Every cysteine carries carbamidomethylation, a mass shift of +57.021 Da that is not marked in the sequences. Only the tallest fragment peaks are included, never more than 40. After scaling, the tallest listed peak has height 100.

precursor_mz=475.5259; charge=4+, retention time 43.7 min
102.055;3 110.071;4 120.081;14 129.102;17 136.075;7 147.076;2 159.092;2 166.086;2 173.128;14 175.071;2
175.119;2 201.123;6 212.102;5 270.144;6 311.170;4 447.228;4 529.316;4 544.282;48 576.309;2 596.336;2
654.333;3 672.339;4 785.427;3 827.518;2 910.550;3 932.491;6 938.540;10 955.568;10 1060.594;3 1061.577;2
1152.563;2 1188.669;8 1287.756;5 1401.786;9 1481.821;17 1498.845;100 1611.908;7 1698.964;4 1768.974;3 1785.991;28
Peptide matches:
1. ISSLPNVKKFLQPGSQR - 99%
Theoretical neutral mass: 1898.0738 Da | Precursor error: +0.4 ppm | Cleavages seen: 14 of 16 | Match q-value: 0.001 | Order not shown by the fragments: G14-Q16
Peak assignments:
120.081: imm(F)
147.076: internal SS-CO
173.128: a2
175.071: internal SS
175.119: y1
201.123: b2
212.102: internal PN
270.144: b3-H2O
311.170: internal PNV
447.228: y4
544.282: y5
654.333: y6-H2O
672.339: y6
785.427: y7
932.491: y8
1060.594: y9
1188.669: y10
1287.756: y11
1401.786: y12
1481.821: y13-NH3
1498.845: y13
1611.908: y14
1698.964: y15
1768.974: y16-NH3
1785.991: y16

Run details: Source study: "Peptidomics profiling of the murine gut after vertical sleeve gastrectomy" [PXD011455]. Taxon: Mus musculus. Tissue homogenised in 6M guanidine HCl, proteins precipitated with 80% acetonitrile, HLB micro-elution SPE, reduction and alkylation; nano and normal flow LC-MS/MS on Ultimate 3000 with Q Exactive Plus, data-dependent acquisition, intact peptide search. The sample: extract: 80% acetonitrile supernatant, HLB solid phase extraction, reduced and alkylated peptides. The experiment did not involve protease digestion of the sample.